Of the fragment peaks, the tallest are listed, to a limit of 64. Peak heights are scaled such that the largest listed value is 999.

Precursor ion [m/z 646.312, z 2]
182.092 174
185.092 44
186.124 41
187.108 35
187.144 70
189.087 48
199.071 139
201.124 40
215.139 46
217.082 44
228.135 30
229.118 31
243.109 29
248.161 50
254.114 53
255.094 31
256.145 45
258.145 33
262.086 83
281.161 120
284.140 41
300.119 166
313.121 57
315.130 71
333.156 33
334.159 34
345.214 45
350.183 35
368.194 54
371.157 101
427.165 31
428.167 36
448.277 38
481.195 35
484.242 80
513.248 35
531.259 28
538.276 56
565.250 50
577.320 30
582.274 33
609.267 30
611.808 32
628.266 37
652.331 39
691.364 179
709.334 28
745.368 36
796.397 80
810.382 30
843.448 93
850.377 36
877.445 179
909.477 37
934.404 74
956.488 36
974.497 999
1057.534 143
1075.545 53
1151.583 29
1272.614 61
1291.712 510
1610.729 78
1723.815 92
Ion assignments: 248.161 -> y2, 448.277 -> y4, 577.320 -> y5, 691.364 -> y6, 877.445 -> y7, 974.497 -> y8, 1075.545 -> y9, 538.276 -> y9(2+), 217.082 -> b2, 956.488 -> y8-H2O, 1057.534 -> y9-H2O, 199.071 -> b2-H2O, 300.119 -> b3-H2O, 189.087 -> a2, 187.144 -> internal LT-CO, 201.124 -> internal SL, 215.139 -> internal LT, 256.145 -> internal PW-CO, 284.140 -> internal PW
Peptide: DTTPWNESLTK (very high, 99%)
Mods: none
Molecular formula: C56H86N14O21
Calculated mass: 1290.6092 Da
Intensity explained: 46%
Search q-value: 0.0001
From protein: Glucose N-acetyltransferase 1 (GNT1, Q12096)
Location: 172-182
Taxon: Saccharomyces cerevisiae
Neutral mass: 1290.609 Da

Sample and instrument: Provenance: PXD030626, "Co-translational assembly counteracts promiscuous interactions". The origin of the sample is Saccharomyces cerevisiae. Recorded for this sample: material: affinity pull-down eluate. Digestion protease: trypsin. Spectra were acquired on Orbitrap Fusion Lumos. Where isotope peaks gave a fragment's charge, it was converted to its singly charged m/z.